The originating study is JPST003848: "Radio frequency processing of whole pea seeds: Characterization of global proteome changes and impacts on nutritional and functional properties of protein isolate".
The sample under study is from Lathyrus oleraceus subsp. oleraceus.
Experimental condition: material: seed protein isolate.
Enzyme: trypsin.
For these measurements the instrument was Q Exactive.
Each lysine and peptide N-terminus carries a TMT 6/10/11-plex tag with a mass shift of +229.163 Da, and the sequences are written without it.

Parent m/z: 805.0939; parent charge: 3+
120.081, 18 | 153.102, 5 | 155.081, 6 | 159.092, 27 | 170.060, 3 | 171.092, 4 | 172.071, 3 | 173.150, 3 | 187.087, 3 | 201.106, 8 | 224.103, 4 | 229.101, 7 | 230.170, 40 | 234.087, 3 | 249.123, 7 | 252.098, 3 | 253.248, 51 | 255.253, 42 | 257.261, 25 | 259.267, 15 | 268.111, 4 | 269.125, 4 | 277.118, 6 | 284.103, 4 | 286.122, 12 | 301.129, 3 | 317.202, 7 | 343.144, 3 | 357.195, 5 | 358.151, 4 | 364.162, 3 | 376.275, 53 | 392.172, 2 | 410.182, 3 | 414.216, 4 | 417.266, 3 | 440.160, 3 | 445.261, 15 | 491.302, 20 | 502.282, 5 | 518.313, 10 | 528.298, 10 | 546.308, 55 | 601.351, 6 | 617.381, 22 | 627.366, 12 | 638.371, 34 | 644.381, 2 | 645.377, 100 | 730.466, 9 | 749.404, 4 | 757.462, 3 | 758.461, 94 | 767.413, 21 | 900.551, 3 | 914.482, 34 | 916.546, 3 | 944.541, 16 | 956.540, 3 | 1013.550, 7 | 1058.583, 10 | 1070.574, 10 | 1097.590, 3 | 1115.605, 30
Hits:
  SQTVIWNGPMGVFEFDK (99%)
Matched intensity: 78%; Backbone bonds with an ion: 15 of 16; Neutral mass: 2412.260 Da; Residues the ladder does not order: P9-M10
Explained peaks: immonium F = 120.081 | GP internal = 155.081 | immonium W = 159.092 | NG internal = 172.071 | PM-CO internal = 201.106 | PM internal = 229.101 | whole tag = 230.170 | FE-CO internal = 249.123 | NGP internal = 269.125 | FE internal = 277.118 | GPM internal = 286.122 | WN internal = 301.129 | b1 = 317.202 | GPMG internal = 343.144 | WNG internal = 358.151 | y1 = 376.275 | IWN internal = 414.216 | a2 = 417.266 | b2 = 445.261 | y2 = 491.302 | a3 = 518.313 | b3-H2O = 528.298 | b3 = 546.308 | a4 = 617.381 | b4-H2O = 627.366 | y3 = 638.371 | b4 = 645.377 | a5 = 730.466 | y4-H2O = 749.404 | b5 = 758.461 | y4 = 767.413 | y5 = 914.482 | a6 = 916.546 | b6 = 944.541 | y6 = 1013.550 | b7 = 1058.583 | y7 = 1070.574 | b8-H2O = 1097.590 | b8 = 1115.605